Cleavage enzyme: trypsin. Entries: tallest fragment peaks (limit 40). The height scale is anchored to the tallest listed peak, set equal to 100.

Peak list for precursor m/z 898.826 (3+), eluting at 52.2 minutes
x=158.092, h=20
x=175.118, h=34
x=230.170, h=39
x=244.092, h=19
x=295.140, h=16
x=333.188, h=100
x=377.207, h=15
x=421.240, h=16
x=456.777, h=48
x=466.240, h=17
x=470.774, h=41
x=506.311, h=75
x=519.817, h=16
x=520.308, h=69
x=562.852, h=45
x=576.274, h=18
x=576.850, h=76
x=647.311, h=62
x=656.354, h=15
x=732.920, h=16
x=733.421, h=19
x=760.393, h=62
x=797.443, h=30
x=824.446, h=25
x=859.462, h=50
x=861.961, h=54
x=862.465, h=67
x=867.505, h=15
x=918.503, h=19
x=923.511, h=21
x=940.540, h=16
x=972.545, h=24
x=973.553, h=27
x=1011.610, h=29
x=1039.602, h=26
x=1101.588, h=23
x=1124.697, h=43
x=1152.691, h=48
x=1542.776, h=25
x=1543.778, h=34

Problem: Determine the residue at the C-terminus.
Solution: Arginine, symbol R.

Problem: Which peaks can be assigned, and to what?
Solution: y1 +R = 175.118, y3 +AS = 333.188, y5 +QD = 576.274, y6 +A = 647.311, y7 +I = 760.393, y8 +V = 859.462, y9 +L = 972.545, y10 +E = 1101.588, y14 = 1542.776, b6^2 = 421.240, b7 +V = 940.540, b7^2 = 470.774, b8 +V = 1039.602, b8^2 = 520.308, b9 +I = 1152.691, b9^2 = 576.850, b12^2 +PTN = 732.920, b13^2 +E = 797.443, b14^2 +E = 861.961, b15^2 +L = 918.503, y1-17 = 158.092, b4-17 = 656.354, b5-17^2 = 377.207, b6-17 = 824.446, b7-17 = 923.511, a8 = 1011.610, a9 = 1124.697, internal NE = 244.092, cleaved tag = 230.170, b12^2 iso1 = 733.421, b14^2 iso1 = 862.465, y9 iso1 = 973.553, y14 iso1 = 1543.778

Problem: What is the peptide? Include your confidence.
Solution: (+229.16)-EGTRPAVVIPTNEELVIAQDASR (99%)